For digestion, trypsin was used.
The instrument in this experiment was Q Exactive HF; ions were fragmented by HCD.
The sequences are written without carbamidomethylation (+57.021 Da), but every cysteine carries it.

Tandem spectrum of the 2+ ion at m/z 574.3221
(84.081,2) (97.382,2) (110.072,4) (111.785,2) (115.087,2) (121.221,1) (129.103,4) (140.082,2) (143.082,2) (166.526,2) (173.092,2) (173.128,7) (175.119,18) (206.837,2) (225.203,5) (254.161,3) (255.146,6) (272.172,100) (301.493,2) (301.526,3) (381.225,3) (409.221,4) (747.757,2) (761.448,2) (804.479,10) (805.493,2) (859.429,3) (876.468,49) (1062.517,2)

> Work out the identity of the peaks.
immonium H: 110.072
b(2): 173.092
y(1): 175.119
y(2)-H2O: 254.161
y(2)-NH3: 255.146
y(2): 272.172
b(7)++: 381.225
b(4): 409.221
b(7): 761.448
b(8): 876.468

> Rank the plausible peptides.
TAVHPVRDPR - confident

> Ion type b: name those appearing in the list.
b2, b4, b7 and b8.

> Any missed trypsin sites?
Cleavage was missed after R7, for a total of 1.

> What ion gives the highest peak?
m/z 272.172 is y(2): the last 2 residues (PR), charge 1+.